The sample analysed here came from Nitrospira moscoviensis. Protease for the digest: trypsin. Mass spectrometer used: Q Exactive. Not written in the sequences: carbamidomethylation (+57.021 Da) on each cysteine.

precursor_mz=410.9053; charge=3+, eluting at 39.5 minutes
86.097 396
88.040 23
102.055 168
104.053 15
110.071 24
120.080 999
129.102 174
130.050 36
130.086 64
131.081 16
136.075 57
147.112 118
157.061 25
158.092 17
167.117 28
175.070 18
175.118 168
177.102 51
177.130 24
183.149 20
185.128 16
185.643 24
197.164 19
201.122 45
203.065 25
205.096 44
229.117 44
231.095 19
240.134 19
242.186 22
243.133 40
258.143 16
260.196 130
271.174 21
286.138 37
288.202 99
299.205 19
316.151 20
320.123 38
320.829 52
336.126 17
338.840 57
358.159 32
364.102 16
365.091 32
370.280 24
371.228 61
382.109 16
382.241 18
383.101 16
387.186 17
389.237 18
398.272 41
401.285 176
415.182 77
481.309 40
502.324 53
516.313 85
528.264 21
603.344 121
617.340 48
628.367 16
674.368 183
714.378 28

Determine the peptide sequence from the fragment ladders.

The 3+ precursor at m/z 410.9053 corresponds to a neutral mass of 1229.694 Da.

The y-ion series, read from the C-terminus, with a start of 19.018 (water plus a proton):
y1 175.118: +156.100 = R
y2 288.202: +113.084 = L/I
y3 401.285: +113.083 = L/I
y4 516.313: +115.028 = D
y5 603.344: +87.031 = S
End of the y ladder to MH+: 627.36 = residues not identified by this step

Reading the b ions from the N-terminus, with a proton (1.007) as the start:
b2 242.186: +241.179 = a mass that would fit K + L/I
b3 299.205: +57.019 = G
b4 398.272: +99.067 = V
b6 628.367: +230.095 = a mass that would fit E + T, or M + V

Combined: <gap 241.179>GV<gap 230.095>SDLLR. These steps give only the mass of each gap. L stands for leucine or isoleucine, which have the same mass.

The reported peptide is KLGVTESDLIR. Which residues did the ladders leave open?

Gap 241.179 -> KL (241.179)
Gap 230.095 -> TE (230.090)
Peptide mass: 1229.698 Da (calculated).

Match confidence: almost certain
What each peak is: 86.097 [Imm-L/I], 88.040 [Imm-D], 102.055 [Imm-E], 158.092 [y1-NH3+], 175.118 [y1+], 240.134 [internal GVT-H2O], 242.186 [b2+], 258.143 [internal GVT], 271.174 [y2-NH3+], 288.202 [y2+], 299.205 [b3+], 316.151 [internal SDL], 370.280 [a4+], 371.228 [internal LGVT], 387.186 [internal GVTE], 398.272 [b4+], 401.285 [y3+], 481.309 [b5-H2O+], 516.313 [y4+], 603.344 [y5+], 628.367 [b6+], 714.378 [y6-H2O+]